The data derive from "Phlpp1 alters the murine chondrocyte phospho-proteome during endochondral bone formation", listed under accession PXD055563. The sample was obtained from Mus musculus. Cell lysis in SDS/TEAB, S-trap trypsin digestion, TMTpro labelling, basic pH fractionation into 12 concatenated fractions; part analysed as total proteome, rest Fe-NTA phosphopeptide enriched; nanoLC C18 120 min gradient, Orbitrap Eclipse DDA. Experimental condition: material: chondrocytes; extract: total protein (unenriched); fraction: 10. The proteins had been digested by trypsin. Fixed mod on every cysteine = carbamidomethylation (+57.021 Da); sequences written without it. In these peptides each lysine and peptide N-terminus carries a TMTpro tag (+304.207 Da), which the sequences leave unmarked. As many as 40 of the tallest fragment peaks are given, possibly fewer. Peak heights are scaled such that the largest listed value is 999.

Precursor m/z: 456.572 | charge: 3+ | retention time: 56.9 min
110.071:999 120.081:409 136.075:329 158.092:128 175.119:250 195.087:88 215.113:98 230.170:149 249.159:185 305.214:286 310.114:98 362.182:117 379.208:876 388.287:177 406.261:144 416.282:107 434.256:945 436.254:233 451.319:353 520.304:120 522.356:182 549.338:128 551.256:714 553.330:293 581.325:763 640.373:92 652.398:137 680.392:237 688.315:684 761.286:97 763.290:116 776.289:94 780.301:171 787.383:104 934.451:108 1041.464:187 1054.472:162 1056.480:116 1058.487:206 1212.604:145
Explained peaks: imm(H) at 110.07, imm(F) at 120.08, y1-NH3+ at 158.09, y1+ at 175.12, int(HG) at 195.09, y2-NH3+ at 215.11, whole tag at 305.21, int(HGD) at 310.11, y3-NH3+ at 362.18, y3+ at 379.21, a1+ at 406.26, b1+ at 434.26, y5+ at 551.26, a2+ at 553.33, b2+ at 581.33, a3+ at 652.40, b3+ at 680.39, y6+ at 688.32, y7+ at 787.38, y8+ at 934.45
Peptide call: EFVHGDFGR (very strong)
Molecular formula: C56[13C]7H91N15[15N]2O17 | Theoretical neutral mass: 1366.6954 Da | Matched intensity: 69% | Source protein: tRNA pseudouridine synthase Pus10 (Pus10, Q9D3U0) | Protein's organism: Mus musculus | Neutral mass: 1366.694 Da